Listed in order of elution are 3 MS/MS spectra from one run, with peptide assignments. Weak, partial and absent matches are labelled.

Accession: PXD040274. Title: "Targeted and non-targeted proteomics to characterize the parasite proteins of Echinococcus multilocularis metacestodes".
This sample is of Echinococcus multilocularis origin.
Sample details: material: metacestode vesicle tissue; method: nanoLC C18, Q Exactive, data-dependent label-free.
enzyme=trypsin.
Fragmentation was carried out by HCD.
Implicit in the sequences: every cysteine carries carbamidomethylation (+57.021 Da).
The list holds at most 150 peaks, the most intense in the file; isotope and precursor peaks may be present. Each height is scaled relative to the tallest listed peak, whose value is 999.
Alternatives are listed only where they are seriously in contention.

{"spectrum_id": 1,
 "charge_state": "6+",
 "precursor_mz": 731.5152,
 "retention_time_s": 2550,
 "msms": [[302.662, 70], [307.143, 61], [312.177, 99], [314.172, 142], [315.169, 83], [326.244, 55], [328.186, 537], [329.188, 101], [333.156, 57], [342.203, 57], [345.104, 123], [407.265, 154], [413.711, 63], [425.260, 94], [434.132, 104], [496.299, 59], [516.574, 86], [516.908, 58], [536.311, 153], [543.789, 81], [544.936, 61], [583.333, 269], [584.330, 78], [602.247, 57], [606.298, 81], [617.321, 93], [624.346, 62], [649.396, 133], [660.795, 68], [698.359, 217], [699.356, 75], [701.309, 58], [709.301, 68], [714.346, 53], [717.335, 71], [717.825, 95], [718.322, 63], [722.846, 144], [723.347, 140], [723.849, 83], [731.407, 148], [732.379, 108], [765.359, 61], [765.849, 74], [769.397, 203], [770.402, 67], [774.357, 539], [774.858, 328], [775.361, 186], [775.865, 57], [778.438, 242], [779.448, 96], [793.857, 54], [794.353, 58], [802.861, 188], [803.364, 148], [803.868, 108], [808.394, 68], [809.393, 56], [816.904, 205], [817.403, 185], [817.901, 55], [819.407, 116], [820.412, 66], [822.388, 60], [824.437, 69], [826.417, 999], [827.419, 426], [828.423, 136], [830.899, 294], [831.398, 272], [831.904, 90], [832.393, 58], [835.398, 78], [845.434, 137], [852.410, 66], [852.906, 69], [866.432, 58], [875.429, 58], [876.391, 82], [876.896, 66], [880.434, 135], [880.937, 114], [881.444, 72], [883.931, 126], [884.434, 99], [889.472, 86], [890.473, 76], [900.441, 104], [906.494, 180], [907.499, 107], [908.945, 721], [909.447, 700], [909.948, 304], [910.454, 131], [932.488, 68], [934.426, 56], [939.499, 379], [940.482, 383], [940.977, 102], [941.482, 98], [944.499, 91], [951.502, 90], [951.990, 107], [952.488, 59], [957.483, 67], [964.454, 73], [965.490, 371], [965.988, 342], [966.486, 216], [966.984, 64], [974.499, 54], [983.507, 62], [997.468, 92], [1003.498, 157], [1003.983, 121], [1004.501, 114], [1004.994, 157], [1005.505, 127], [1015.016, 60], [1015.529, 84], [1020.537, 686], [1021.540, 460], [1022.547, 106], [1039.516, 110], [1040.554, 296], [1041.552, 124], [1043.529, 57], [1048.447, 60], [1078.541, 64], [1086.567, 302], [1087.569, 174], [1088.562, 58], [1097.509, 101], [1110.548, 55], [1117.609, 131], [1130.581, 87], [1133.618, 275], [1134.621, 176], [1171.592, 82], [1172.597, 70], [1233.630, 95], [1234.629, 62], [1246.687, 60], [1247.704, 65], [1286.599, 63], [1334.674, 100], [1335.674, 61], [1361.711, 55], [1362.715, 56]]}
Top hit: ITDEEKSNHEHLNIVGIVGSIDNDFCGTDMTIGADSALHR picked at isotope +3
Reliability: 0.98
Annotated peaks: 312.177 is y(2); 345.104 is internal-DND; 413.711 is y(8)^2; 425.260 is y(3); 434.132 is internal-CGTD; 496.299 is y(4); 516.574 is b(13)^3; 516.908 is b(13)^3 13C; 583.333 is y(5); 584.330 is y(5) 13C; 606.298 is b(16)^3; 660.795 is b(11)^2; 698.359 is y(6); 699.356 is y(6) 13C; 717.335 is b(12)^2; 722.846 is y(14)^2; 723.347 is y(14)^2 13C; 723.849 is y(14)^2 13C2; 765.359 is b(13)-H2O^2; 765.849 is b(13)-NH3^2; 769.397 is y(7); 770.402 is y(7) 13C; 774.357 is b(13)^2; 774.858 is b(13)^2 13C; 775.361 is b(13)^2 13C2; 775.865 is b(13)^2 13C3; 793.857 is y(15)-H2O^2; 794.353 is y(15)-NH3^2; 802.861 is y(15)^2; 803.364 is y(15)^2 13C; 803.868 is y(15)^2 13C2; 822.388 is b(14)-NH3^2; 826.417 is y(8); 827.419 is y(8) 13C; 828.423 is y(8) 13C2; 830.899 is b(14)^2; 831.398 is b(14)^2 13C; 831.904 is b(14)^2 13C2; 876.391 is y(16)^2; 876.896 is y(16)^2 13C; 880.434 is b(15)^2; 880.937 is b(15)^2 13C; 881.444 is b(15)^2 13C2; 900.441 is b(16)-NH3^2; 908.945 is b(16)^2; 909.447 is b(16)^2 13C; 909.948 is b(16)^2 13C2; 910.454 is b(16)^2 13C3; 939.499 is y(9); 965.490 is b(17)^2; 965.988 is b(17)^2 13C; 966.486 is b(17)^2 13C2; 966.984 is b(17)^2 13C3; 1015.016 is b(18)^2; 1040.554 is y(10); 1041.552 is y(10) 13C; 1043.529 is b(19)^2; 1048.447 is y(19)^2; 1078.541 is b(20)-NH3^2; 1171.592 is y(11); 1172.597 is y(11) 13C

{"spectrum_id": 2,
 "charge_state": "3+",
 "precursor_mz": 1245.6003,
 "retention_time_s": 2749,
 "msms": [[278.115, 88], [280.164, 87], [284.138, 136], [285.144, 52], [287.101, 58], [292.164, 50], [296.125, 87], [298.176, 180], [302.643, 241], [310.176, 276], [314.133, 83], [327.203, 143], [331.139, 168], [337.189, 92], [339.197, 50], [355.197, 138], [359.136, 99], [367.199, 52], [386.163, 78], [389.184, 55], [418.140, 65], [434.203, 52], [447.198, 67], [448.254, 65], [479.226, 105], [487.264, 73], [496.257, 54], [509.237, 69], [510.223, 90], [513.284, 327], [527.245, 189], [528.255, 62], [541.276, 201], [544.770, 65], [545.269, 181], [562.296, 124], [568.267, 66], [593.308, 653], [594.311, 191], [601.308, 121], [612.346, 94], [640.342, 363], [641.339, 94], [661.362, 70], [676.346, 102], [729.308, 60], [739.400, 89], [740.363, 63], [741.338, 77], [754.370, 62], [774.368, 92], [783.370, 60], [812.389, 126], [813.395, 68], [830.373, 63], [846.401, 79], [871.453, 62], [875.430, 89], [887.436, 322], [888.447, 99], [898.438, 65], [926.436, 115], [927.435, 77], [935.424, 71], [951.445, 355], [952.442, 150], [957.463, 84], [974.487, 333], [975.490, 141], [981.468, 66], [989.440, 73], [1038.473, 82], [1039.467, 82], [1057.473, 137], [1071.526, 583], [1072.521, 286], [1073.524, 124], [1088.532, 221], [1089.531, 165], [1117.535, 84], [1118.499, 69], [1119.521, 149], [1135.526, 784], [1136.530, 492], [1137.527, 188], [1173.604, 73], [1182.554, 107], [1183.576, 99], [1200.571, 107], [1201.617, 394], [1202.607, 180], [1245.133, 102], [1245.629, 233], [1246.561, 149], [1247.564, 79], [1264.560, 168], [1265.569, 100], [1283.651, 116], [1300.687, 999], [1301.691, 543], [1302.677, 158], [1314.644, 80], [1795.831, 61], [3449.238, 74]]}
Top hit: KVGYNPDTVNIVPISGWVGDN[+0.9840]MLEPSPNM[+15.9949]PWYK
Reliability: 0.80
Could also be: KVGYNPDTVNIVPISGWVGDNMLEPSPNM[+15.9949]PWYK picked at isotope +1 - 0.10
Either deamidation, or the instrument picked a heavier isotope.
Annotated peaks for the leading candidate: 278.115 is internal-YN; 280.164 is internal-PIS-H2O; 284.138 is internal-PW; 285.144 is internal-PW 13C; 292.164 is y(2)-H2O; 296.125 is internal-PDT-H2O; 298.176 is internal-PIS; 310.176 is y(2); 314.133 is internal-PDT; 327.203 is internal-VNI; 331.139 is internal-SGW; 355.197 is internal-PISG; 359.136 is internal-PNM[+15.9949]; 434.203 is internal-VGYN; 447.198 is internal-PWY; 448.254 is b(4); 479.226 is y(3)-NH3; 496.257 is y(3); 527.245 is internal-PDTVN; 541.276 is internal-PISGW; 544.770 is b(10)^2; 545.269 is b(5)-NH3; 562.296 is b(5); 568.267 is y(9)^2; 593.308 is y(4); 594.311 is y(4) 13C; 601.308 is b(11)^2; 640.342 is internal-PISGWV; 641.339 is internal-PISGWV 13C; 676.346 is y(5)-CH4SO; 774.368 is b(7); 875.430 is b(8); 887.436 is y(7)-CH4SO; 888.447 is y(7)-CH4SO 13C; 951.445 is y(7); 952.442 is y(7) 13C; 957.463 is b(9)-NH3; 974.487 is b(9); 975.490 is b(9) 13C; 1038.473 is y(8); 1071.526 is b(10)-NH3; 1072.521 is b(10)-NH3 13C; 1073.524 is b(10)-NH3 13C2; 1088.532 is b(10); 1089.531 is b(10) 13C; 1117.535 is y(9)-H2O; 1118.499 is y(9)-NH3; 1135.526 is y(9); 1136.530 is y(9) 13C; 1137.527 is y(9) 13C2; 1200.571 is y(10)-CH4SO; 1201.617 is b(11); 1264.560 is y(10); 1265.569 is y(10) 13C; 1283.651 is b(12)-NH3; 1300.687 is b(12); 1301.691 is b(12) 13C

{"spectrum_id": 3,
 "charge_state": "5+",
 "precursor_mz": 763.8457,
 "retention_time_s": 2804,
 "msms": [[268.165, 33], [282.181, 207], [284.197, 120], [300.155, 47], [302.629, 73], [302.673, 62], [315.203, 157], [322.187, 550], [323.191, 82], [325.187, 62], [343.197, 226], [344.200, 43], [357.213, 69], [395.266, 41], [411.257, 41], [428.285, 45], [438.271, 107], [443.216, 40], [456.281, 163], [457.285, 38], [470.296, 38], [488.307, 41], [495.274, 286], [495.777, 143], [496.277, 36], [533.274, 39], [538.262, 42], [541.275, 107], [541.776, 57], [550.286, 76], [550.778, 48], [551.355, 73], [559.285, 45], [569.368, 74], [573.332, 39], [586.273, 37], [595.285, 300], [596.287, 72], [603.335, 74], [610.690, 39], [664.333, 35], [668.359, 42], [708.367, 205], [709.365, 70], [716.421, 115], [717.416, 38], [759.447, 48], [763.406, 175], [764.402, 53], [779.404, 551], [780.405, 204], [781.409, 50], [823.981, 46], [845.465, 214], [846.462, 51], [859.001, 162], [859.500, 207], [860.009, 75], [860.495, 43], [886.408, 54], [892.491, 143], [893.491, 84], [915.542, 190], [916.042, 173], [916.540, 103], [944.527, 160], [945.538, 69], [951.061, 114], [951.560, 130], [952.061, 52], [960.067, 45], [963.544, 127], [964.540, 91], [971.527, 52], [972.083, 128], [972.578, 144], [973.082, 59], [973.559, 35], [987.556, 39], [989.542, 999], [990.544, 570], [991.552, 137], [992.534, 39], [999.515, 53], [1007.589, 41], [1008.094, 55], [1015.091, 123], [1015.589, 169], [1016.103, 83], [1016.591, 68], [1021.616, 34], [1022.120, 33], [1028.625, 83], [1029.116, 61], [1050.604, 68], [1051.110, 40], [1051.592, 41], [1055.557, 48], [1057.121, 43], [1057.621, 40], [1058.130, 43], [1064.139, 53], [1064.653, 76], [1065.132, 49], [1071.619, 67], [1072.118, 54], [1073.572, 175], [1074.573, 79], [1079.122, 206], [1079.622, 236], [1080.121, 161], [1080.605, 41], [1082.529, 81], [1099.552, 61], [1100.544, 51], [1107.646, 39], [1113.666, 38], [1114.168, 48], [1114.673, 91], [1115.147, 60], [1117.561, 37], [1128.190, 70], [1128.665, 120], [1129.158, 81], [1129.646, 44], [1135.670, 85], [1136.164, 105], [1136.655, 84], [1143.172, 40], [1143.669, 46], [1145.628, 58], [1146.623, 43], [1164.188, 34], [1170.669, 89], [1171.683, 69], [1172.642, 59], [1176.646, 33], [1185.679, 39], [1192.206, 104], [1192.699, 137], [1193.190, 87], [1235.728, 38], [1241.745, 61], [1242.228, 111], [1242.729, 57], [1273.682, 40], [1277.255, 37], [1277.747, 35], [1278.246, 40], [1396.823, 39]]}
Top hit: TAAVLLPTTTLLLHHRPPPAIAIAQAGVPIALGTDFR picked at isotope +2
Reliability: 0.90
Annotated peaks: 282.181 is internal-PAI; 284.197 is internal-AVL; 300.155 is internal-PTT; 315.203 is a(4); 322.187 is y(2); 323.191 is y(2) 13C; 325.187 is b(4)-H2O; 343.197 is b(4); 344.200 is b(4) 13C; 395.266 is internal-PIAL; 428.285 is a(5); 438.271 is b(5)-H2O; 456.281 is b(5); 457.285 is b(5) 13C; 495.274 is y(9)^2; 495.777 is y(9)^2 13C; 496.277 is y(9)^2 13C2; 538.262 is y(4); 551.355 is b(6)-H2O; 569.368 is b(6); 595.285 is y(5); 596.287 is y(5) 13C; 708.367 is y(6); 709.365 is y(6) 13C; 779.404 is y(7); 780.405 is y(7) 13C; 781.409 is y(7) 13C2; 892.491 is y(8); 893.491 is y(8) 13C; 971.527 is y(9)-H2O; 989.542 is y(9); 990.544 is y(9) 13C; 991.552 is y(9) 13C2; 1015.589 is b(19)^2; 1143.172 is b(22)^2; 1143.669 is b(22)^2 13C; 1145.628 is y(11); 1146.623 is y(11) 13C